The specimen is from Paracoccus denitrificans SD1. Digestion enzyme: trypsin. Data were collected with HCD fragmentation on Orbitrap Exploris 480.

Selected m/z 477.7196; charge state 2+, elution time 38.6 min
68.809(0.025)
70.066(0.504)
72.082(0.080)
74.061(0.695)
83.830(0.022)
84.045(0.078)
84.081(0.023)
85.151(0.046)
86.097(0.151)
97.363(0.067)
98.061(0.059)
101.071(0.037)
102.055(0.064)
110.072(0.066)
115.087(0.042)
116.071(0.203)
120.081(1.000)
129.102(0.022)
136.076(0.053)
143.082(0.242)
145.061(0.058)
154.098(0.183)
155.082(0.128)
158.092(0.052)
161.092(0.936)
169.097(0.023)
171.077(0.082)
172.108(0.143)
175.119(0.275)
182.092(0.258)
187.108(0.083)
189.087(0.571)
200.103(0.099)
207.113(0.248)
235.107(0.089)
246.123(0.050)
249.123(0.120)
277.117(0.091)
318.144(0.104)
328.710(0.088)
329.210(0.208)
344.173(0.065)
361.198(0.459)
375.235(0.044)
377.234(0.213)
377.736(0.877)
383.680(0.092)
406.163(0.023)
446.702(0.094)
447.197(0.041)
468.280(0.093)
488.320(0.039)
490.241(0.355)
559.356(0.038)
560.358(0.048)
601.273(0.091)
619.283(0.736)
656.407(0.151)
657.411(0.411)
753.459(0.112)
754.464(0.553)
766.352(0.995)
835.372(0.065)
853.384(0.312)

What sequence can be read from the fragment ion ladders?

The precursor's neutral mass is 953.425 Da, given m/z 477.7196 and charge 2+.

Reading from the C-terminal end, the y series starts at water plus a proton (19.018):
y1 175.119: +156.101 = R
y2 361.198: +186.079 = W
y3 490.241: +129.043 = E
y4 619.283: +129.042 = E
y5 766.352: +147.069 = F
y6 853.384: +87.032 = S
Interval from the last y ion to the full peptide (MH+): 101.05 = T

Match: TSFEEWR, calculated mass 953.424 Da.

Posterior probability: 99%
Annotation:
ion	m/z
immonium F	120.081
y5	766.352
a2	161.092
y4	619.283
a1	74.061
b2	189.087
y2	361.198
y3	490.241
y6	853.384
y1	175.119
int. SF-28	207.113
int. FE-28	249.123
b3-18	318.144
y5^2	383.680
int. FE	277.117
y4-18	601.273
int. SF	235.107
b2-18	171.077
immonium E-18	84.045
y6-18	835.372
y2-17	344.173
immonium E	102.055
y1-17	158.092
int. FEE	406.163